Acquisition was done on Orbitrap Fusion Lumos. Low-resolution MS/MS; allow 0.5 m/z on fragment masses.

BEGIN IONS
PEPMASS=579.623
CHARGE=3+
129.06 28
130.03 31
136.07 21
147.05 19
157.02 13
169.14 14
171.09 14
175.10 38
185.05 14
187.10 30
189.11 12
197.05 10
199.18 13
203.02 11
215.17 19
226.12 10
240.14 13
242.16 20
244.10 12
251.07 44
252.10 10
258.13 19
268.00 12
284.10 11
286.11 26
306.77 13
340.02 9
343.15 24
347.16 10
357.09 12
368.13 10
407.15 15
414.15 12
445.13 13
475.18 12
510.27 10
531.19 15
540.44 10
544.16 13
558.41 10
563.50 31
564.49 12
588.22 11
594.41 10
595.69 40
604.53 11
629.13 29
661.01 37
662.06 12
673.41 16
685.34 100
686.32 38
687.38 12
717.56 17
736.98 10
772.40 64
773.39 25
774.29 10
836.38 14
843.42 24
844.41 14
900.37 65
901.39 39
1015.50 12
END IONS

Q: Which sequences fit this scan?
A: DSTLLQDKYEHM[Oxidation]LK (0.99)

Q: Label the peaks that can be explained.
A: 175.10 is a2, 661.01 is y10 2+, 129.06 is y1-H2O, 286.11 is b3-H2O, 136.07 is immonium Y, 242.16 is y2-H2O, 147.05 is y1, 717.56 is y11 2+, 673.41 is y5, 407.15 is y3, 836.38 is y6, 185.05 is b2-H2O, 544.16 is y4, 604.53 is y9 2+, 203.02 is b2, 540.44 is y8 2+

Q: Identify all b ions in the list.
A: b2.

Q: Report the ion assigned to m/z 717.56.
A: For m/z 717.56, the assignment is y11 2+: the last 11 residues (LLQDKYEHMLK), charge 2+.

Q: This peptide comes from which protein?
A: CAP-Gly domain-containing linker protein 2 (Clip2, O55156), residues 560 to 573.